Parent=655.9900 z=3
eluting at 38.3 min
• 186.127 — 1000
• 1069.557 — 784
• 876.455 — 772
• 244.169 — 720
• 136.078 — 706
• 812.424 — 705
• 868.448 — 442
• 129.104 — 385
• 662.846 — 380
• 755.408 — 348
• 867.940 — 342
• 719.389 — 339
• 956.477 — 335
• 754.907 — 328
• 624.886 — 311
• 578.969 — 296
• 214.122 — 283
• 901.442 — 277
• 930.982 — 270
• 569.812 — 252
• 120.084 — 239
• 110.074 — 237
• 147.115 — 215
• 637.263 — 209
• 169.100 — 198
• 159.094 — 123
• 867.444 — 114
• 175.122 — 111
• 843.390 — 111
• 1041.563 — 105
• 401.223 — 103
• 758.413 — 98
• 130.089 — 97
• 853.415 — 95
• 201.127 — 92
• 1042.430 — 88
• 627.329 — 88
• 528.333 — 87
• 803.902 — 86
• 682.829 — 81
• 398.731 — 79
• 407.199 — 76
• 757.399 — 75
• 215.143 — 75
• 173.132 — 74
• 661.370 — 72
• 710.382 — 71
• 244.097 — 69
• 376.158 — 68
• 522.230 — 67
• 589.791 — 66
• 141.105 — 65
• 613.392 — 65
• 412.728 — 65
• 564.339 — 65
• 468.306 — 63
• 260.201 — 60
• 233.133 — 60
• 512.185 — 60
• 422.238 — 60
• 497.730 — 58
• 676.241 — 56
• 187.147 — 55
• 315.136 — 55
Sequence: NVQDAIADAEQRGEHALK as its M+1 isotope [85%]
Formula: C81H133N27O30
Theoretical neutral mass: 1963.9712 Da
Protein's organism: Homo sapiens
Precursor neutral mass: 1964.948 Da (M+1 peak)
Fragment matches:
imm(H): 110.074
y1-H2O: 129.104
y1-NH3: 130.089
y1: 147.115
a2: 186.127
b2: 214.122
y2: 260.201
QDA internal: 315.136
y4: 468.306
y10^2: 569.812
y11^2: 627.329
y12^2: 662.846
y13-H2O^2: 710.382
y13^2: 719.389
y14^2: 754.907
y14^2+i: 755.408
y15-NH3^2: 803.902
y15^2: 812.424
b16^2: 853.415
y16-H2O^2: 867.444
y16-NH3^2: 867.940
y16-NH3^2+i: 868.448
y16^2: 876.455
b17-NH3^2: 901.442

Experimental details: The sample derives from Homo sapiens. Digestion protease: trypsin. The fragments were produced by HCD.